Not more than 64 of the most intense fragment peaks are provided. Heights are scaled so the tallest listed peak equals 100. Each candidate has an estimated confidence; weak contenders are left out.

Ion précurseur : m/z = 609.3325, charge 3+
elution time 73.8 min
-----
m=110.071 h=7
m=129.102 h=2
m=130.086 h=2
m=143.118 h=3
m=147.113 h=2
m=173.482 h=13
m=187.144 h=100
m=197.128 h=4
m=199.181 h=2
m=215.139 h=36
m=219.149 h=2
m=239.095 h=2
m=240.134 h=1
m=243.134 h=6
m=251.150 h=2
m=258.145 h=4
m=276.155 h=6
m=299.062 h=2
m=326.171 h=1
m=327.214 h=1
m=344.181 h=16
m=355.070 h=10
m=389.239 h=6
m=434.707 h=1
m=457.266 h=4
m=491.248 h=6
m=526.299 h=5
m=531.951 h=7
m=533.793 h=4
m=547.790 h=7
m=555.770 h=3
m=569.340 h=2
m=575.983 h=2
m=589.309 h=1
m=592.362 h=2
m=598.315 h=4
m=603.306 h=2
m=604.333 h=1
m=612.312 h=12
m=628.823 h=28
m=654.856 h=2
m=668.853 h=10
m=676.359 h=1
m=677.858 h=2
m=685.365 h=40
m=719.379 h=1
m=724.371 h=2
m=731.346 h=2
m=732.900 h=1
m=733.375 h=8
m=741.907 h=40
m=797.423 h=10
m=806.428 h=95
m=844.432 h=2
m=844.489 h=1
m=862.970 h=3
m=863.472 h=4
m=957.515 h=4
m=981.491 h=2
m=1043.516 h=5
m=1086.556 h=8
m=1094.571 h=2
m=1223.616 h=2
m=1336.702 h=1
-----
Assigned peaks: 147.113: y1, 276.155: y2, 389.239: y3, 526.299: y4, 1043.516: y9, 628.823: y11²⁺, 685.365: y12²⁺, 741.907: y13²⁺, 806.428: y14²⁺, 862.970: y15²⁺, 215.139: b2, 344.181: b3, 457.266: b4, 719.379: b13²⁺, 129.102: y1-H2O, 130.086: y1-NH3, 258.145: y2-H2O, 676.359: y12-H2O²⁺, 732.900: y13-H2O²⁺, 797.423: y14-H2O²⁺, 197.128: b2-H2O, 326.171: b3-H2O, 187.144: a2, 243.134: LE internal, 251.150: HL internal, 327.214: LGR internal, 110.071: Imm-H, 863.472: y15²⁺ M+1
First choice: TLEILGRPGAYEHLEK (confidence 0.99)
Formula: C82H132N22O25
Theoretical neutral mass: 1824.9734 Da
Error: +1.2 ppm
Intensity explained: 76%
Order not shown by the fragments: G6-R7, P8-E12

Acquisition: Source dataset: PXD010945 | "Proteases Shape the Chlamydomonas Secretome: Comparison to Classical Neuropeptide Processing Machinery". This one is from Chlamydomonas reinhardtii. Sample details: material: soluble secretome of mating gametes; extract: SDS-PAGE gel slice, tryptic digest. The digesting enzyme was trypsin. The mass spectrometer used was Orbitrap Fusion, with HCD as the fragmentation method.